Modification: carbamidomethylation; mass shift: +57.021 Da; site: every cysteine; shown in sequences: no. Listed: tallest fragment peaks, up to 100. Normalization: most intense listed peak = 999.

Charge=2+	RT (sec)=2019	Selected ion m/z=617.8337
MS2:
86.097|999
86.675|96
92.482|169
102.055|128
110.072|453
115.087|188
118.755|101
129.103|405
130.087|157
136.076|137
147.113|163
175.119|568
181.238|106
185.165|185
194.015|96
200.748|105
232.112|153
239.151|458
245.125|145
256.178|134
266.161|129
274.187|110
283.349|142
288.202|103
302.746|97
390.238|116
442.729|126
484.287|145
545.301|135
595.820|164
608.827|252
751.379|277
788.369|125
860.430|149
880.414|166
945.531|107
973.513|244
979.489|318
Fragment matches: 175.119 (y1), 751.379 (y7), 880.414 (y8), 979.489 (y9), 256.178 (b2), 484.287 (b4), 860.430 (b8), 973.513 (b9), 245.125 (y2-NH3), 239.151 (b2-NH3), 608.827 (precursor-H2O²⁺), 86.097 (Imm-L/I), 102.055 (Imm-E)
Putative peptide: VRVEMSTGLSR [very high]
Modified residues: none | Precursor mass error: +2.3 ppm | Share of listed intensity explained: 51% | Bonds covered: 6 of 10 | Organism: Dicentrarchus labrax | Measured neutral mass: 1233.653 Da | Order taken from the database: V1-R2, M5-G8

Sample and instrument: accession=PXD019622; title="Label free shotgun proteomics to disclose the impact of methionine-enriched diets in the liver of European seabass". organism=Dicentrarchus labrax. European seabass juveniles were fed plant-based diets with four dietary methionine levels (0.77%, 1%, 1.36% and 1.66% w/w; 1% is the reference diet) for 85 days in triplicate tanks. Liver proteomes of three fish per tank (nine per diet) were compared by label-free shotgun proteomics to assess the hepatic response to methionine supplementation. Sample conditions: material: liver; time: 85 days of feeding. The digestion used trypsin. The mass spectrometer was Q Exactive.